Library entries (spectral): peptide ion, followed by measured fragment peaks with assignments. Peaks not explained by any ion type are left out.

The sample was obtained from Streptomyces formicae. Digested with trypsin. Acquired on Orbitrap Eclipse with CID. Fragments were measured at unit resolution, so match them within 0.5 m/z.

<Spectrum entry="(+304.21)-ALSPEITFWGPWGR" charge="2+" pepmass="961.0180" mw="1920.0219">
<mz>376.27 489.31 572.34 576.33 758.29 802.48 887.54 897.48 905.31 915.52 1006.55 1016.52 1119.59 1120.43 1163.66 1345.58 1346.62 1349.78 1406.74 1432.66 1433.72 1545.72 1546.73</mz>
<rel_int>257 276 137 364 142 190 162 126 83 131 177 91 238 88 158 1000 334 196 115 741 198 512 122</rel_int>
<ion>"b1" "b2" "y5" "b3" "y6" "b5" "a6" "b6-H2O" "y7" "b6" "y8" "b7" "y9" "y9+i" "b8" "y11" "y11+i" "b9" "b10" "y12" "y12+i" "y13" "y13+i"</ion>
</Spectrum>
Estimated confidence: 0.99

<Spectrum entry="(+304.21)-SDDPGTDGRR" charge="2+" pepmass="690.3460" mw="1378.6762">
<mz>388.27 507.32 622.33 681.47 740.42 758.40 759.44 855.44 873.40 992.49 1187.62 1205.59</mz>
<rel_int>37 149 1000 972 482 326 45 61 59 70 22 59</rel_int>
<ion>"y3" "b2" "b3" "precursor-H2O²⁺" "y7-H2O" "y7" "y7+i" "y8-H2O" "y8" "b7" "b9-H2O" "b9"</ion>
</Spectrum>
Estimated confidence: 0.95

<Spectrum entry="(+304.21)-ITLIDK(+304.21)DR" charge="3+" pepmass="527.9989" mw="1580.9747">
<mz>175.11 361.74 418.26 519.28 522.29 582.84 632.47 646.94 704.45 860.53 861.48</mz>
<rel_int>199 642 73 142 225 62 122 85 1000 327 97</rel_int>
<ion>"y1" "y3²⁺" "b1" "b2" "precursor-H2O³⁺" "y7²⁺" "b3" "b6²⁺" "b7²⁺" "b5" "b5+i"</ion>
</Spectrum>
Estimated confidence: 0.99